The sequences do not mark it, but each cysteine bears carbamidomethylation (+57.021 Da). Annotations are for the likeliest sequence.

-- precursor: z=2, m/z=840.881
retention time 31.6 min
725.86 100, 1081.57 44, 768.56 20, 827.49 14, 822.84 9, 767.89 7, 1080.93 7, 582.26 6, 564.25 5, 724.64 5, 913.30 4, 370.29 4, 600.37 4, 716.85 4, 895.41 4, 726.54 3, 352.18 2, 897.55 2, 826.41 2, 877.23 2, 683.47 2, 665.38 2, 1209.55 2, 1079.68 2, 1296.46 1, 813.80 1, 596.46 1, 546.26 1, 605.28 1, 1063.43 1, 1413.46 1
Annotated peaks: y7 (768.56), y8 (897.55), y10 (1081.57), y14^2+ (725.86), b6 (600.37), b9 (913.30), y14-H2O^2+ (716.85), b6-H2O (582.26), b9-H2O (895.41)
Peptide call: ETPGSQPSEPCSGVSR(+6.02)
Match confidence: highly likely
Also possible: none close
Modified residues: a heavy SILAC label on R16
Bond coverage: 4 of 15
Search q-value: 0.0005
Precursor neutral mass: 1679.747 Da

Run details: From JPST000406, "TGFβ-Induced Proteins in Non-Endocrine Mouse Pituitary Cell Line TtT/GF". Taxon: Mus musculus. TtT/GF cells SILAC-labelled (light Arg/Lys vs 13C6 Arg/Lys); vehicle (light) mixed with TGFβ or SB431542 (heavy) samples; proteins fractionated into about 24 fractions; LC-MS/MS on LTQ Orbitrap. The sample: strain: TtT/GF; material: cultured cells; silac mix: vehicle (light) and TGFβ (heavy); fraction: fraction 4. Protease used: trypsin. Data were collected on LTQ Orbitrap. Expect fragment mass errors of up to 0.5 m/z.